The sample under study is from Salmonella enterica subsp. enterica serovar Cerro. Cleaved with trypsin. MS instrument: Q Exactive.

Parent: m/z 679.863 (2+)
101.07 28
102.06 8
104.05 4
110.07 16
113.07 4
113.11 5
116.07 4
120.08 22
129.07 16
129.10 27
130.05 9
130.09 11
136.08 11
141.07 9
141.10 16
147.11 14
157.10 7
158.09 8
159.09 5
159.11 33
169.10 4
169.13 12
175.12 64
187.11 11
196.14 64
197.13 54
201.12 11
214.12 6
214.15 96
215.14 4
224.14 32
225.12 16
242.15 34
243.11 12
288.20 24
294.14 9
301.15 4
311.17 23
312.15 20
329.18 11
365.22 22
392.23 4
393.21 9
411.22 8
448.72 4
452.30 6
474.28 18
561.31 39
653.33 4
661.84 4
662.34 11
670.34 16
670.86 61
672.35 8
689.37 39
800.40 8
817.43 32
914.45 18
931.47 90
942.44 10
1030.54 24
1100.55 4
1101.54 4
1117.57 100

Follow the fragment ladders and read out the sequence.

The precursor is at m/z 679.863, its charge is 2+, and its neutral mass is 1357.711 Da.

From the C-terminus, the y series, with water plus one proton (19.018) as its origin:
y1 175.12: +156.10 = R
y2 288.20: +113.08 = L/I
y3 474.28: +186.08 = W
y4 561.31: +87.03 = S
y5 689.37: +128.06 = Q
y6 817.43: +128.06 = Q
y7 931.47: +114.04 = N
y8 1030.54: +99.07 = V
y9 1117.57: +87.03 = S
Between the last y ion and the whole peptide (MH+): 241.15 = tentatively L/I + Q, order unknown

Take a proton (1.007) as the start and read the b series from the N-terminus:
b2 242.15: +241.14 = tentatively L/I + Q, order unknown
b3 329.18: +87.03 = S

So far the sequence reads [241.14]SVNQQSWLR, with masses in place of the unread parts. I and L are not distinguished.

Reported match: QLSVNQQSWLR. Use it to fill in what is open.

The gap of 241.14 is QL, calculated 241.143.
Its calculated mass is 1357.710 Da, and the precursor gives 1357.711.

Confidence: 0.99
What each peak is:
| m/z | ion |
|---|---|
| 1117.57 | y9+ |
| 214.15 | a2+ |
| 931.47 | y7+ |
| 175.12 | y1+ |
| 670.86 | precursor-H2O++ |
| 561.31 | y4+ |
| 689.37 | y5+ |
| 242.15 | b2+ |
| 159.11 | int SV-CO |
| 224.14 | b2-H2O+ |
| 817.43 | y6+ |
| 101.07 | a1+ |
| 1030.54 | y8+ |
| 288.20 | y2+ |
| 311.17 | b3-H2O+ |
| 312.15 | b3-NH3+ |
| 474.28 | y3+ |
| 914.45 | y7-NH3+ |
| 225.12 | b2-NH3+ |
| 243.11 | int NQ |
| 201.12 | int LS |
| 187.11 | int SV |
| 329.18 | b3+ |
| 800.40 | y6-NH3+ |
| 672.35 | y5-NH3+ |
| 158.09 | y1-NH3+ |
| 411.22 | b4-NH3+ |
| 214.12 | int VN |
| 159.09 | W immonium |
| 301.15 | int SVN |
| 169.10 | int SV-H2O |
| 1100.55 | y9-NH3+ |
| 653.33 | b6-NH3+ |